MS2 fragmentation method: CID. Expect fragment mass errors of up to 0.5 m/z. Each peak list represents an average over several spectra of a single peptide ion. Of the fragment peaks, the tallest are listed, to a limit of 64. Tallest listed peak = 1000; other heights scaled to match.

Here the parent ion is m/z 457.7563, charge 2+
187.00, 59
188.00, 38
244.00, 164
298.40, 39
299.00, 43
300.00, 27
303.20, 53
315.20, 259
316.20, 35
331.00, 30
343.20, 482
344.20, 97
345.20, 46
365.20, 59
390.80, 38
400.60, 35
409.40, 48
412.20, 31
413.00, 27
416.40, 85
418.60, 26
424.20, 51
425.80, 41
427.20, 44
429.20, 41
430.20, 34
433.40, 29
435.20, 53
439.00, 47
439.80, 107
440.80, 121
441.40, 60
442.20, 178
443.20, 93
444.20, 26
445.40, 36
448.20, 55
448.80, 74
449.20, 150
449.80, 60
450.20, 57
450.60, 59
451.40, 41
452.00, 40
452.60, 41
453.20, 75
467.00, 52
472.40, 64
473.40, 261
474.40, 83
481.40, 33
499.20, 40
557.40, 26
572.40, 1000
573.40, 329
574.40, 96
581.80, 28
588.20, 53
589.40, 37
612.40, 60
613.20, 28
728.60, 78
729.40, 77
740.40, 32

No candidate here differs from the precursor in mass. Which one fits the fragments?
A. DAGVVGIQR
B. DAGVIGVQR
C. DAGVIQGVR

A, peptide DAGVVGIQR.

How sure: 99%
Peak labels: 187.00 -> b2+ | 244.00 -> b3+ | 303.20 -> y2+ | 315.20 -> a4+ | 343.20 -> b4+ | 416.40 -> y3+ | 424.20 -> b5-H2O+ | 442.20 -> b5+ | 473.40 -> y4+ | 474.40 -> y4+ M+1 | 499.20 -> b6+ | 572.40 -> y5+ | 573.40 -> y5+ M+1 | 612.40 -> b7+ | 740.40 -> b8+